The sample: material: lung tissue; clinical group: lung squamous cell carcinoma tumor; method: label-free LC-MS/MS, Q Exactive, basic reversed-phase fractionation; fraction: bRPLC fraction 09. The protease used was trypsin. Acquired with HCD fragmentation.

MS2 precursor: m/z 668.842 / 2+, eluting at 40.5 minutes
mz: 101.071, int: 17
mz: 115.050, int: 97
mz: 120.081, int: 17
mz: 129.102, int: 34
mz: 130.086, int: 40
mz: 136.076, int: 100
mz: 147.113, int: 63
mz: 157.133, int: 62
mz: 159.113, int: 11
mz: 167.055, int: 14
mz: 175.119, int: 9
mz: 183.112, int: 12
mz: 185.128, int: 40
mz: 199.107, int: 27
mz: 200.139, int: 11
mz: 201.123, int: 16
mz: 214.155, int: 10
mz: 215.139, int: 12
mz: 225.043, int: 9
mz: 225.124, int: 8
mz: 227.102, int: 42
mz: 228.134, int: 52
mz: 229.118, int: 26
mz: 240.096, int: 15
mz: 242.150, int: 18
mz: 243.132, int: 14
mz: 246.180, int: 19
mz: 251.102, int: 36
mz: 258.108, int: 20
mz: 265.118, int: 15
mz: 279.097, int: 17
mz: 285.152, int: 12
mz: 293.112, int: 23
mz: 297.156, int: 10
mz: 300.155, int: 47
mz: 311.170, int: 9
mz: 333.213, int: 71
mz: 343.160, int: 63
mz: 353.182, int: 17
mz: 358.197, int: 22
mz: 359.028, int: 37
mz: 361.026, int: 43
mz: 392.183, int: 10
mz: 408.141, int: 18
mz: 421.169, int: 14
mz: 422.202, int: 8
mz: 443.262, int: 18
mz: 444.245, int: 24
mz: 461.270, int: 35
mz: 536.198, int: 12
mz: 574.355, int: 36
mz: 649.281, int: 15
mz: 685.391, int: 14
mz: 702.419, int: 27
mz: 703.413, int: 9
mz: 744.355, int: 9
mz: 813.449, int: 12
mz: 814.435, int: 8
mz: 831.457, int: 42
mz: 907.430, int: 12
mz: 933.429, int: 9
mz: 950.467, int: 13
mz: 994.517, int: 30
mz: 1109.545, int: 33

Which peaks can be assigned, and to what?
y1: 147.113
y2: 246.180
y3: 333.213
y4: 461.270
y5: 574.355
y6: 702.419
y7: 831.457
y8: 994.517
y9: 1109.545
b1: 115.050
b2: 228.134
b3: 343.160
y1-H2O: 129.102
y1-NH3: 130.086
y4-H2O: 443.262
y4-NH3: 444.245
y6-NH3: 685.391
y7-H2O: 813.449
y7-NH3: 814.435
a2: 200.139
int. LD-CO: 201.123
int. QL-CO: 214.155
int. LD: 229.118
int. EQ-H2O: 240.096
int. QL: 242.150
int. DY-CO: 251.102
int. EQ: 258.108
int. YE-CO: 265.118
int. DY: 279.097
int. YE: 293.112
int. LDY: 392.183
int. DYE: 408.141
int. YEQ: 421.169
int. DYEQ: 536.198
Q immonium: 101.071
Y immonium: 136.076

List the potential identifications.
[Carbamyl]-ALDYEQLQSVK
P(correct): 99%

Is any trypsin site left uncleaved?
No.

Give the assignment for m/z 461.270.
What appears at m/z 461.270 is y4, namely the last 4 residues (QSVK), charge 1+.